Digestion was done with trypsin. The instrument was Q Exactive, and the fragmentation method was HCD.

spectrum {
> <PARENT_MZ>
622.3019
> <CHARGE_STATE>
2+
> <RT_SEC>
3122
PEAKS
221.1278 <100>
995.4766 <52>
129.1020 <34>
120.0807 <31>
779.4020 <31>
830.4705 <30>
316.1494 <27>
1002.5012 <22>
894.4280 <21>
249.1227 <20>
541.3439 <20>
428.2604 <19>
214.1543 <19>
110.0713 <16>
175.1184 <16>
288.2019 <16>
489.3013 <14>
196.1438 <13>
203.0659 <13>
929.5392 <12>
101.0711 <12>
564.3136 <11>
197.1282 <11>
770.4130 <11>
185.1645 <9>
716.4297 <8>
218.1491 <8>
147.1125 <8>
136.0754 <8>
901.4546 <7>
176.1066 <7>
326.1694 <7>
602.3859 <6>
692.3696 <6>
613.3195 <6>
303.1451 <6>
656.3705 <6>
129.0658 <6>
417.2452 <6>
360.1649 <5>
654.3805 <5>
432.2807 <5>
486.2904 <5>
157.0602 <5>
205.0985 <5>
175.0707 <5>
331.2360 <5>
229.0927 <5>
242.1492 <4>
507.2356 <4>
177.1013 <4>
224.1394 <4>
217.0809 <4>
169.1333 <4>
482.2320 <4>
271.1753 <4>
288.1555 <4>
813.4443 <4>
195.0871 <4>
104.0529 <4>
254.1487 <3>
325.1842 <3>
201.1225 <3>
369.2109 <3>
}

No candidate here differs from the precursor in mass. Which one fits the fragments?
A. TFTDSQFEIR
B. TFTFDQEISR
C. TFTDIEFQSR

The answer is TFTDSQFEIR, option A.

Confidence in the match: almost certain, 99%
Fragment matches:
- Imm-Q, 101.0711
- Imm-F, 120.0807
- int. DS-CO, 175.0707
- y_1, 175.1184
- int. DS, 203.0659
- int. TD, 217.0809
- a_2, 221.1278
- b_2, 249.1227
- y_2-NH3, 271.1753
- y_2, 288.2019
- y_3, 417.2452
- y_4, 564.3136
- y_5, 692.3696
- y_6, 779.4020
- y_7, 894.4280
- y_8, 995.4766